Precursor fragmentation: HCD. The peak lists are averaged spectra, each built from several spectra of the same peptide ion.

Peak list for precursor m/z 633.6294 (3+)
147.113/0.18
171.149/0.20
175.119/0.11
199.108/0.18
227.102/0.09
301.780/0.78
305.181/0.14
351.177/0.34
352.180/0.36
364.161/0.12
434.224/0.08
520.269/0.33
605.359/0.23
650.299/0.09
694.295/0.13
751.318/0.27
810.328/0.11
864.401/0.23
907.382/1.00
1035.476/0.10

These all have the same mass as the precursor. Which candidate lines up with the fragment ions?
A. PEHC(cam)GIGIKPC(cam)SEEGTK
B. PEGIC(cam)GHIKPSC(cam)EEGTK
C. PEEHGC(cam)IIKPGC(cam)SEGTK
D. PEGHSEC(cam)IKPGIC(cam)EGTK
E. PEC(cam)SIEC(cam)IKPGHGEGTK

Candidate A: PEHC(cam)GIGIKPC(cam)SEEGTK. Matched b and y fragment ions: 12 for A, 9 for B, 4 for C, 4 for D and 4 for E.

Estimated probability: 99%
Marked peaks: y1 = 147.113; y3 = 305.181; y4 = 434.224; y6 = 650.299; y7 = 810.328; y8 = 907.382; y9 = 1035.476; b2 = 227.102; b3 = 364.161; b6 = 694.295; b7 = 751.318; b8 = 864.401; a2 = 199.108